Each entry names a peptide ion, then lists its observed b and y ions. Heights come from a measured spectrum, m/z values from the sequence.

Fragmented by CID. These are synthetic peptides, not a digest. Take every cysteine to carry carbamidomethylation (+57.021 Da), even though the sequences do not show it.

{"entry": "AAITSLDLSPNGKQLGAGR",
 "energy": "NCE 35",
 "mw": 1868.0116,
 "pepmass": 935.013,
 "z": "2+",
 "mass": [303.178, 357.213, 360.199, 444.245, 473.283, 499.281, 542.797, 557.329, 599.339, 601.342, 656.852, 672.356, 713.394, 729.437, 755.417, 756.910, 785.440, 786.458, 807.434, 819.446, 847.957, 863.976, 872.472, 899.495, 900.501, 969.525, 997.554, 1083.568, 1084.586, 1140.589, 1197.670, 1268.684, 1312.697, 1396.743, 1425.781, 1509.827, 1512.813, 1566.849, 1613.861, 1637.886, 1694.907],
 "intensity": [0.01, 0.02, 0.05, 0.02, 0.07, 0.03, 0.01, 0.04, 0.06, 0.14, 0.08, 0.13, 0.07, 0.04, 0.01, 0.08, 0.06, 0.09, 0.27, 0.01, 0.02, 0.15, 0.08, 0.05, 0.06, 0.01, 1.00, 0.01, 0.69, 0.01, 0.45, 0.02, 0.29, 0.05, 0.07, 0.05, 0.07, 0.01, 0.04, 0.01, 0.02],
 "label": ["y3", "b4", "y4", "b5", "y5", "y10^2+", "y11^2+", "b6", "y12^2+", "y6", "y13^2+", "b7", "y14^2+", "y7", "b15^2+", "y15^2+", "b8", "y8", "y16^2+", "b17^2+", "b18^2+", "y17^2+", "b9", "y18^2+", "y9", "b10", "y10", "b11", "y11", "b12", "y12", "b13", "y13", "b14", "y14", "b15", "y15", "b16", "y16", "b17", "b18"]}

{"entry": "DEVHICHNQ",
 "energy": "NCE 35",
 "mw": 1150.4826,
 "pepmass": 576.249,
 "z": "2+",
 "mass": [241.106, 245.077, 261.119, 336.150, 344.145, 398.178, 404.680, 446.193, 454.214, 481.204, 503.214, 518.735, 558.209, 594.288, 671.293, 754.319, 808.352, 891.378, 907.420, 1005.421],
 "intensity": [0.01, 0.25, 0.27, 0.01, 0.07, 0.19, 0.59, 0.22, 0.92, 0.50, 0.91, 0.92, 1.00, 0.33, 0.53, 0.20, 0.53, 0.39, 0.08, 0.27],
 "label": ["b4^2+", "b2", "y2", "y5^2+", "b3", "y3", "y6^2+", "b7^2+", "y7^2+", "b4", "b8^2+", "y8^2+", "y4", "b5", "y5", "b6", "y6", "b7", "y7", "b8"]}

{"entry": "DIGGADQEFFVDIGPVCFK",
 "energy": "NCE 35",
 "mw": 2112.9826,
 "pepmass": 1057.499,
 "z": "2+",
 "mass": [294.181, 343.161, 414.198, 454.212, 529.225, 553.280, 591.305, 650.333, 657.284, 707.354, 729.360, 786.326, 793.390, 820.439, 886.422, 914.932, 933.395, 935.466, 943.443, 999.985, 1034.534, 1080.463, 1179.532, 1181.602, 1294.559, 1328.671, 1407.643, 1457.713, 1464.664, 1561.717, 1585.772, 1660.785, 1700.799, 1771.836, 1820.816, 1828.857, 1885.879, 1967.884],
 "intensity": [0.01, 0.01, 0.03, 0.13, 0.02, 0.01, 0.01, 0.25, 0.03, 1.00, 0.01, 0.10, 0.01, 0.25, 0.01, 0.01, 0.18, 0.81, 0.23, 0.02, 0.28, 0.10, 0.35, 0.39, 0.14, 0.25, 0.39, 0.08, 0.12, 0.01, 0.04, 0.05, 0.04, 0.01, 0.02, 0.01, 0.01, 0.01],
 "label": ["y2", "b4", "b5", "y3", "b6", "y4", "y10^2+", "y5", "b7", "y6", "y12^2+", "b8", "y13^2+", "y7", "y15^2+", "y16^2+", "b9", "y8", "y17^2+", "y18^2+", "y9", "b10", "b11", "y10", "b12", "y11", "b13", "y12", "b14", "b15", "y13", "b16", "y14", "y15", "b17", "y16", "y17", "b18"]}

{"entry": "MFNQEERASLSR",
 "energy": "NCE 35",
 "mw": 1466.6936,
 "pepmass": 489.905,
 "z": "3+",
 "mass": [175.119, 188.121, 262.151, 267.156, 279.116, 345.206, 375.235, 393.159, 409.728, 462.267, 468.206, 474.249, 503.724, 521.218, 533.304, 538.278, 595.300, 603.782, 650.260, 668.834, 689.405, 779.303, 818.448, 1075.549],
 "intensity": [0.01, 0.01, 0.01, 0.01, 0.08, 0.02, 0.01, 0.01, 0.06, 0.02, 0.03, 0.17, 0.01, 0.01, 0.01, 0.04, 1.00, 0.01, 0.02, 0.66, 0.01, 0.01, 0.01, 0.01],
 "label": ["y1", "y3^2+", "y2", "y5^2+", "b2", "y6^2+", "y3", "b3", "y7^2+", "y4", "b7^2+", "y8^2+", "b8^2+", "b4", "y5", "y9^2+", "y10^2+", "b10^2+", "b5", "y11^2+", "y6", "b6", "y7", "y9"]}